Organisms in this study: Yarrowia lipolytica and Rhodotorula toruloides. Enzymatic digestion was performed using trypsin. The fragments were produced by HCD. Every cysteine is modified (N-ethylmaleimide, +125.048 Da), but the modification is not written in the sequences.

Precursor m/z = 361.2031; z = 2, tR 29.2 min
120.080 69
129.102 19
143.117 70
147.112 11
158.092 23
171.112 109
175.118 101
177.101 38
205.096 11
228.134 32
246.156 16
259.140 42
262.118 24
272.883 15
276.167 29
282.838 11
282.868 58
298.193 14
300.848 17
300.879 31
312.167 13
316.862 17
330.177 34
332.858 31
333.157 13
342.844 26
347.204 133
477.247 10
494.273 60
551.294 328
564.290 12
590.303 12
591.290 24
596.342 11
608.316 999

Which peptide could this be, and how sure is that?
LGGFATR
How sure: very strong, 99%

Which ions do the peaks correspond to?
{"Imm-F": 120.080, "a2+": 143.117, "y1-NH3+": 158.092, "b2+": 171.112, "y1+": 175.118, "internal GF-CO": 177.101, "internal GF": 205.096, "b3+": 228.134, "y2-NH3+": 259.140, "internal GGF": 262.118, "y2+": 276.167, "y3-NH3+": 330.177, "internal GGFA": 333.157, "y3+": 347.204, "y4-NH3+": 477.247, "y4+": 494.273, "y5+": 551.294, "y6-H2O+": 590.303, "y6-NH3+": 591.290, "y6+": 608.316}

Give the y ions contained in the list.
y1, y2, y3, y4, y5 and y6.

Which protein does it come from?
DNA/RNA helicase, DEAD/DEAH boxtype (Rt10032_c07g3123, A0A511KGQ6, Rhodotorula toruloides), residues 1046 to 1052; number of other genes with the same peptide: 2.

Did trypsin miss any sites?
It has none.

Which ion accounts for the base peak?
The ion y6+ accounts for m/z 608.316: the last 6 residues (GGFATR), charge 1+.